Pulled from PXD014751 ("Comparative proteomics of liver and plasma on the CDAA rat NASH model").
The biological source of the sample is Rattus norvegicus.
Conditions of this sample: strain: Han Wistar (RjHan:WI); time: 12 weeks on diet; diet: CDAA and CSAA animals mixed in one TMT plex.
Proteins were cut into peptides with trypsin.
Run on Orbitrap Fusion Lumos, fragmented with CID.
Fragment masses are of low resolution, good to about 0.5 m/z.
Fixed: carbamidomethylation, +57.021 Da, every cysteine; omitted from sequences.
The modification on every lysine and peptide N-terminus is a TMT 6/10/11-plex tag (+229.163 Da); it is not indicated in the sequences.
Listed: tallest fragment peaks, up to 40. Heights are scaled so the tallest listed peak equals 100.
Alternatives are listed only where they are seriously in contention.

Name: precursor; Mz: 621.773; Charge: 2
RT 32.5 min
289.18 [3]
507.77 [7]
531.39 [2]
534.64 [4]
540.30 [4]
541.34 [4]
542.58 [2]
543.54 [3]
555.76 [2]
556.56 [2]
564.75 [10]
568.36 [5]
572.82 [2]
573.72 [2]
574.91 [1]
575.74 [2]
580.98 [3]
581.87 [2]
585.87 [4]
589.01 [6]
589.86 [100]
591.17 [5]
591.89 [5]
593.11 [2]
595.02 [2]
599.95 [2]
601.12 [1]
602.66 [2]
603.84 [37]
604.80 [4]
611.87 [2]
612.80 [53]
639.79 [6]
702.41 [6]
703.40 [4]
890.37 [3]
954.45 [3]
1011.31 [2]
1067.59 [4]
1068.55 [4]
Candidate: CNSSM[+15.9949]ENR
Est. probability: 40%
Measured neutral mass: 1241.531 Da
Peak assignments:
289.18 [3] [y2]
507.77 [7] [unassigned]
531.39 [2] [unassigned]
534.64 [4] [unassigned]
540.30 [4] [unassigned]
541.34 [4] [unassigned]
542.58 [2] [unassigned]
543.54 [3] [unassigned]
555.76 [2] [unassigned]
556.56 [2] [unassigned]
564.75 [10] [unassigned]
568.36 [5] [unassigned]
572.82 [2] [unassigned]
573.72 [2] [unassigned]
574.91 [1] [unassigned]
575.74 [2] [unassigned]
580.98 [3] [unassigned]
581.87 [2] [unassigned]
585.87 [4] [unassigned]
589.01 [6] [unassigned]
589.86 [100] [unassigned]
591.17 [5] [b3]
591.89 [5] [unassigned]
593.11 [2] [unassigned]
595.02 [2] [unassigned]
599.95 [2] [unassigned]
601.12 [1] [unassigned]
602.66 [2] [unassigned]
603.84 [37] [unassigned]
604.80 [4] [unassigned]
611.87 [2] [unassigned]
612.80 [53] [p-H2O++]
639.79 [6] [unassigned]
702.41 [6] [unassigned]
703.40 [4] [unassigned]
890.37 [3] [unassigned]
954.45 [3] [b6]
1011.31 [2] [unassigned]
1067.59 [4] [unassigned]
1068.55 [4] [b7]